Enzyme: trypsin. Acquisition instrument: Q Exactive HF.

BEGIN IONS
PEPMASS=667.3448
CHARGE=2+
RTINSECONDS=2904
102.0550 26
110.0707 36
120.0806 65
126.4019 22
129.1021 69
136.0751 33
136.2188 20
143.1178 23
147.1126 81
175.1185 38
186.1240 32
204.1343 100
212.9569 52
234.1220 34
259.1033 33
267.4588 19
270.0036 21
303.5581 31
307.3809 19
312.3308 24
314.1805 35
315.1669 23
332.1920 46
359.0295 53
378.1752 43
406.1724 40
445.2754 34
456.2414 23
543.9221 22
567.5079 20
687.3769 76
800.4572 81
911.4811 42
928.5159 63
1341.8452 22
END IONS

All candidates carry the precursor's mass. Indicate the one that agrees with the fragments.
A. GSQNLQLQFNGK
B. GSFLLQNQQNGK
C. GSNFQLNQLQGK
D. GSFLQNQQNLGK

Option C: GSNFQLNQLQGK.

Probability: 99%
Identified fragments: 204.1343 -> y2, 147.1126 -> y1, 800.4572 -> y7, 687.3769 -> y6, 129.1021 -> y1-H2O, 120.0806 -> F immonium, 928.5159 -> y8, 332.1920 -> y3, 378.1752 -> a4, 406.1724 -> b4, 314.1805 -> y3-H2O, 445.2754 -> y4, 259.1033 -> b3, 186.1240 -> y2-H2O, 315.1669 -> y3-NH3